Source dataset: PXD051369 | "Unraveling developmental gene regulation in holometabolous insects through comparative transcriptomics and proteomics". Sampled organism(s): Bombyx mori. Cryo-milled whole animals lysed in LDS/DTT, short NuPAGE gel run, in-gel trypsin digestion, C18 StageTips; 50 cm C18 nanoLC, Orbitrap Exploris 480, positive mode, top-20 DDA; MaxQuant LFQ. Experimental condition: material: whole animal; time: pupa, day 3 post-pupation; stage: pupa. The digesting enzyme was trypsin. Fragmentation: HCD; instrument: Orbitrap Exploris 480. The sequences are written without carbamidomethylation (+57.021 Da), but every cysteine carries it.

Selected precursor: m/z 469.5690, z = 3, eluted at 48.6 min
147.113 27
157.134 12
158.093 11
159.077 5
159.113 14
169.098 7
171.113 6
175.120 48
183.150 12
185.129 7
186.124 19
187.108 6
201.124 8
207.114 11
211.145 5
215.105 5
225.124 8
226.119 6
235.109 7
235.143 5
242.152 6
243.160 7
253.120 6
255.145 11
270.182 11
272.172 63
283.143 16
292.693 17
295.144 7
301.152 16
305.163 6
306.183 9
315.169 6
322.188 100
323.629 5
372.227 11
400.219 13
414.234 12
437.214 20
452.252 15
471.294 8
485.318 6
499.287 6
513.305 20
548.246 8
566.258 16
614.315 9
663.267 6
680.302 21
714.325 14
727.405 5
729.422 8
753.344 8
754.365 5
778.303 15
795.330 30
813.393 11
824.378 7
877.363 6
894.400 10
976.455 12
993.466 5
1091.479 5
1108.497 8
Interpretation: IGKDVVN(deam)NEDFR - very strong, 99%
Modifications: deamidation on N7 | Cleavages seen: 10 of 11 | Observed mass: 1405.685 Da | Order not fixed by the main ion series: I1-G2
Peak assignments: 175.12 y(1); 322.19 y(2); 437.21 y(3); 566.26 y(4); 680.30 y(5); 795.33 y(6); 894.40 y(7); 993.47 y(8); 1108.50 y(9); 171.11 b(2); 414.23 b(4); 513.31 b(5); 727.41 b(7); 158.09 y(1)-NH3; 305.16 y(2)-NH3; 548.25 y(4)-H2O; 778.30 y(6)-NH3; 877.36 y(7)-NH3; 186.12 internal GK; 187.11 internal DV-CO; 215.11 internal DV; 301.15 internal GKD; 400.22 internal GKDV